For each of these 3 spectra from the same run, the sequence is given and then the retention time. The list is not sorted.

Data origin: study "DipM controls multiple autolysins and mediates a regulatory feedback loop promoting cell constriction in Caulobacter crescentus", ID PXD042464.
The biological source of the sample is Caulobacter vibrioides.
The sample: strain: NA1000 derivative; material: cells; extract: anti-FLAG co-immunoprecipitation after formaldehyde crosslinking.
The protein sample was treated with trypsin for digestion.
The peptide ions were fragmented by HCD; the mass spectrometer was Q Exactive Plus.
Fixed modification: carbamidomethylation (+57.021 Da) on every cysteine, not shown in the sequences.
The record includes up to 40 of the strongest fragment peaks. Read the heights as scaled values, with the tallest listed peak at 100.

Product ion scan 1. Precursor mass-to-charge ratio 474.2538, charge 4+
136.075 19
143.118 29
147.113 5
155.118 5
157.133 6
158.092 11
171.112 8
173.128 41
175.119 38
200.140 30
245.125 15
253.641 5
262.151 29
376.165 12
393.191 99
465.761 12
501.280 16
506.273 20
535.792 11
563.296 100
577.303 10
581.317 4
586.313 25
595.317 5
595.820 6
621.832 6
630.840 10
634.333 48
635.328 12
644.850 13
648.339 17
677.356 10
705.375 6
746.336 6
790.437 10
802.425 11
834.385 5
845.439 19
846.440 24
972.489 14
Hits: {"AKYVGRPASASTAAGLMSR": 0.99}
Matched peaks: {"136.075": "imm(Y)", "143.118": "int. GL-CO", "158.092": "y1-NH3", "171.112": "int. GL", "175.119": "y1", "200.140": "b2", "245.125": "y2-NH3", "253.641": "y4++", "262.151": "y2", "376.165": "y3-NH3", "393.191": "y3", "465.761": "b9++", "501.280": "b10++", "506.273": "y4", "535.792": "b11-H2O++", "563.296": "y5", "586.313": "b12-H2O++", "595.317": "b12++", "595.820": "b12++ isotope", "621.832": "b13-H2O++", "630.840": "b13++", "634.333": "y6", "705.375": "y7"}
Eluted at 20.6 min

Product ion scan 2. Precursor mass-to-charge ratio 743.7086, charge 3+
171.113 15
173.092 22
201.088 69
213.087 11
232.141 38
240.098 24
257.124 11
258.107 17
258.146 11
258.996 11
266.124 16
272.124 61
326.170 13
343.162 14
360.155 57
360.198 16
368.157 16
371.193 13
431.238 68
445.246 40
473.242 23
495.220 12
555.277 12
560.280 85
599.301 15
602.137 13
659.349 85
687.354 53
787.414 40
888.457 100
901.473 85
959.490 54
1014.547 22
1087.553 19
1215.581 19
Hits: {"AEAASTLAGLEQQATQVEAQGR": 0.99}
Matched peaks: {"171.113": "int. GL", "173.092": "a2", "201.088": "b2", "232.141": "y2", "240.098": "int. EQ-H2O", "257.124": "int. QQ", "258.107": "int. EQ", "272.124": "b3", "343.162": "b4", "360.198": "y3", "371.193": "int. LEQ", "431.238": "y4", "560.280": "y5", "599.301": "y11-H2O++", "659.349": "y6", "787.414": "y7", "888.457": "y8", "959.490": "y9", "1087.553": "y10"}
Eluted at 48.4 min

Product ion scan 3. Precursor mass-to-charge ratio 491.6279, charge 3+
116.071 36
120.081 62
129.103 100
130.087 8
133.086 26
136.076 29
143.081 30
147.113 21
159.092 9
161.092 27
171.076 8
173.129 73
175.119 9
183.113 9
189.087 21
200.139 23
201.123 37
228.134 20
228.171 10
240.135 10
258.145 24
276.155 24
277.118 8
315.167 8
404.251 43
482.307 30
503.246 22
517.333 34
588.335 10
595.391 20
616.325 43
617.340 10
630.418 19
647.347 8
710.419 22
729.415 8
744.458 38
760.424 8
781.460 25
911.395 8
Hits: {"STAKDILNLIKEK": 0.99}
Matched peaks: {"129.103": "y1-H2O", "130.087": "y1-NH3", "147.113": "y1", "161.092": "a2", "171.076": "b2-H2O", "189.087": "b2", "258.145": "y2-H2O", "276.155": "y2", "315.167": "int. AKD", "404.251": "y3", "503.246": "b5", "517.333": "y4", "588.335": "a6", "616.325": "b6", "630.418": "y5", "729.415": "b7", "744.458": "y6"}
Eluted at 42.0 min